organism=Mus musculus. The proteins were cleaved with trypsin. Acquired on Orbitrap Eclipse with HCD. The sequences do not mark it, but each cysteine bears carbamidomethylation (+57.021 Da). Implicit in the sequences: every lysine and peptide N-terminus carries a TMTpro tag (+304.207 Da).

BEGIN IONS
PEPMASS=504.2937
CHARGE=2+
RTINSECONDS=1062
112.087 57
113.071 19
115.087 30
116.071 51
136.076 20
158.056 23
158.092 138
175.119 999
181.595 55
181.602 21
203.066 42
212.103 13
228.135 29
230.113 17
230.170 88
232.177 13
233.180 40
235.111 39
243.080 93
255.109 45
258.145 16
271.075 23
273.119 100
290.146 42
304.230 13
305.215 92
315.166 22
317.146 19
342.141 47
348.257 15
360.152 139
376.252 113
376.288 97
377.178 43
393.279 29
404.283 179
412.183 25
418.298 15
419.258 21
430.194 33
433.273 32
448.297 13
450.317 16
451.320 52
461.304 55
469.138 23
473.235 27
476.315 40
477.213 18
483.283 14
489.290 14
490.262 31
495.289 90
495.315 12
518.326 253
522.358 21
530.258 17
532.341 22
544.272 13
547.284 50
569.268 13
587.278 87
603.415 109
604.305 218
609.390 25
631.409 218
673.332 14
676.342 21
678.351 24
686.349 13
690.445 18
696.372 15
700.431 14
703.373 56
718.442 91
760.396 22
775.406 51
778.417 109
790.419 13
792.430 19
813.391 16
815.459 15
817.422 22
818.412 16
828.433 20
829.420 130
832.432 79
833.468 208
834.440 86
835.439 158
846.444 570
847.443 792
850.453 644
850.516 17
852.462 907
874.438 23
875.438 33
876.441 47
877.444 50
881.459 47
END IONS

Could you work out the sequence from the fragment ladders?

For precursor m/z 504.2937 and charge 2+: neutral mass 1006.573 Da.

y series, read from the C-terminus, starting from water plus a proton (19.018):
y1 175.119: +156.101 = R
y2 290.146: +115.027 = D
y3 377.178: +87.032 = S
y4 490.262: +113.084 = L/I
y5 547.284: +57.022 = G
y6 604.305: +57.021 = G
Final y -> MH+: 403.28 = V with the terminal +304.21

b series | from N-terminus | start H+ (1.007):
b1 404.283: +403.276 = V with the terminal +304.21
b2 461.304: +57.021 = G
b3 518.326: +57.022 = G
b4 631.409: +113.083 = L/I
b5 718.442: +87.033 = S
b6 833.468: +115.026 = D
MH+ - H2O - last b ion: 156.10 = R

Answer: the peptide is VGGLSDR, with calculated mass 1006.573 Da. The mass differences alone cannot distinguish L from I.

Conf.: 0.99
Assignments: 175.12 [y1], 518.33 [b3], 604.31 [y6], 631.41 [b4], 833.47 [b6], 404.28 [b1], 360.15 [y3-NH3], 158.09 [y1-NH3], 603.42 [a4], 273.12 [y2-NH3], 376.29 [a1], 305.22 [cleaved tag], 718.44 [b5], 495.29 [p-H2O 2+], 587.28 [y6-NH3], 112.09 [immonium R-NH3], 461.30 [b2], 547.28 [y5], 377.18 [y3], 290.15 [y2], 490.26 [y4], 228.14 [int(GGL)], 473.24 [y4-NH3], 315.17 [int(GGLS)], 690.45 [a5], 530.26 [y5-NH3], 258.15 [int(GLS)], 815.46 [b6-H2O], 700.43 [b5-H2O]